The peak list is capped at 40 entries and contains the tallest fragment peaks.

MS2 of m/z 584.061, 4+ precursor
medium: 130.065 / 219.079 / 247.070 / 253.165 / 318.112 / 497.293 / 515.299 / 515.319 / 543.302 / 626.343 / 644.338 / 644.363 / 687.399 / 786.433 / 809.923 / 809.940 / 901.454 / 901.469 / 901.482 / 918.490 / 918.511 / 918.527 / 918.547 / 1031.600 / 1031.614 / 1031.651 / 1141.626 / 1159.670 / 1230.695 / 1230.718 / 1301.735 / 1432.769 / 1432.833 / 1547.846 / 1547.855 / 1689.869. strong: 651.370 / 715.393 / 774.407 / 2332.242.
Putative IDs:
- LRSWTAADMAAQITKRKWEA - secure
PTMs: none
Monoisotopic mass: 2332.2110 Da
Share of listed intensity explained: 55%
Annotated peaks: 918.51: y7, 1031.60: y8, 1159.67: y9, 1230.70: y10, 1301.74: y11, 651.37: y11 2+, 1432.77: y12, 774.41: y13 2+, 809.92: y14 2+, 1689.87: y15, 543.30: b4, 644.36: b5, 715.39: b6, 786.43: b7, 901.45: b8, 901.48: y7-NH3, 1141.63: y9-H2O, 253.17: b2-NH3, 626.34: b5-H2O, 687.40: a6, 318.11: internal ADM

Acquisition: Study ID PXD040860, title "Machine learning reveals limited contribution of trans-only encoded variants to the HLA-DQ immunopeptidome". Source organism: Homo sapiens. Conditions of this sample: run type: fraction series; strain: IHW09060; material: HLA-homozygous B lymphoblastoid cells; medium: RPMI with 15% fetal bovine serum and sodium pyruvate; extract: HLA-DQ-bound peptides (SPVL3 antibody affinity eluate); fraction: RP-HPLC fraction 23. Take into account that no protease digestion was applied to these peptides. Spectra from TripleTOF 5600.